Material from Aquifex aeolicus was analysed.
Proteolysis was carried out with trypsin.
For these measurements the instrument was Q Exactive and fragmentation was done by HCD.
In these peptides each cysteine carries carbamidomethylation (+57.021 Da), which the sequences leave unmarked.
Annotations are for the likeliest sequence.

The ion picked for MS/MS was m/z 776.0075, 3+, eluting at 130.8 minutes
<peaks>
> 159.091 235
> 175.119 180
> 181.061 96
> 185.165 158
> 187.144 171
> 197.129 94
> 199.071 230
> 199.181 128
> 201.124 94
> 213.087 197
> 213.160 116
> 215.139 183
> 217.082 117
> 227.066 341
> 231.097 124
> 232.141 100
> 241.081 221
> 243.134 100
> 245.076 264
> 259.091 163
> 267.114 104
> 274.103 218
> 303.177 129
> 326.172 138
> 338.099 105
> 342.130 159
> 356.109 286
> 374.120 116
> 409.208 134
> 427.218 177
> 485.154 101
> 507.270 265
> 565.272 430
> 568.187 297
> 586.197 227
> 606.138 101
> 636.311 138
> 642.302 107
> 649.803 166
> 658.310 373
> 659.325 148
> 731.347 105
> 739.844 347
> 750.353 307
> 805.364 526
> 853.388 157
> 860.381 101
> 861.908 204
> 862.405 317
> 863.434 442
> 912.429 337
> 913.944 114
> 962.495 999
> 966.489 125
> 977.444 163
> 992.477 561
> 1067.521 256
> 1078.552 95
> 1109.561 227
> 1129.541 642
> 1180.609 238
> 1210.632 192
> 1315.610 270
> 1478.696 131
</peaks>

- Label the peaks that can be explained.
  [(1129.541, "y10"), (992.477, "y9"), (805.364, "y13 2+"), (863.434, "y8"), (565.272, "y10 2+"), (658.310, "y11 2+"), (739.844, "y12 2+"), (227.066, "b2-H2O"), (912.429, "y15 2+"), (862.405, "y14 2+ isotope"), (750.353, "y7"), (356.109, "b3-H2O"), (1315.610, "y11"), (507.270, "y5"), (245.076, "b2"), (159.091, "imm W"), (586.197, "b5-H2O"), (241.081, "int(EE-H2O)"), (861.908, "y14 2+"), (213.087, "int(ET-H2O)"), (215.139, "int(TI)"), (175.119, "y1"), (187.144, "int(TI-CO)"), (649.803, "y11-NH3 2+"), (259.091, "int(EE)"), (853.388, "y14-NH3 2+"), (636.311, "y6"), (1478.696, "y12"), (303.177, "y3"), (231.097, "int(ET)"), (217.082, "a2"), (374.120, "b3"), (485.154, "b4-H2O"), (243.134, "int(EL)"), (232.141, "y2"), (197.129, "int(TI-H2O)")]

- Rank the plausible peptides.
  EDEETIMYWHELNEGFAGR
Reliability: very high

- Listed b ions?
  b2 and b3.